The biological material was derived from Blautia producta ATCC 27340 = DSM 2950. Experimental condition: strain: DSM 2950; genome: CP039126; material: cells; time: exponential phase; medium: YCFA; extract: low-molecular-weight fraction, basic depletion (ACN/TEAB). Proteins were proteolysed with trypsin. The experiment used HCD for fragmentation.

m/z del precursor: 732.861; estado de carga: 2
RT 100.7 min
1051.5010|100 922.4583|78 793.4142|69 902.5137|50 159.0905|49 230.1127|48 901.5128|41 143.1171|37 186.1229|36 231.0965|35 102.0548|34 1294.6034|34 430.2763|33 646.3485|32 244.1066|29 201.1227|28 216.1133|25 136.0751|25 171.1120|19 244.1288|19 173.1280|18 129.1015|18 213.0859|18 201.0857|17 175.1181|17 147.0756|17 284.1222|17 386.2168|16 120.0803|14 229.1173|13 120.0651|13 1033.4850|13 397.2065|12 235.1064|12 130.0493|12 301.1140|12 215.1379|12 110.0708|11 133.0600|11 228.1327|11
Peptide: GIGWEEFTDAAIR
Posterior probability: 99%
Molecular formula: C66H97N17O21 | Calculated monoisotopic mass: 1463.7045 Da | From protein: Uracil-DNA glycosylase (ung, A0ABX6JJM1) | Stretches of unproven order: G1-I2, T8-D9, A10-I12
Assigned peaks: 102.0548 Imm-E; 120.0803 Imm-F; 143.1171 a2; 159.0905 Imm-W; 171.1120 b2; 175.1181 y1; 216.1133 int. GW-CO; 228.1327 b3; 244.1066 int. GW; 430.2763 y4; 646.3485 y6; 793.4142 y7; 922.4583 y8; 1033.4850 y9-H2O; 1051.5010 y9; 1294.6034 y11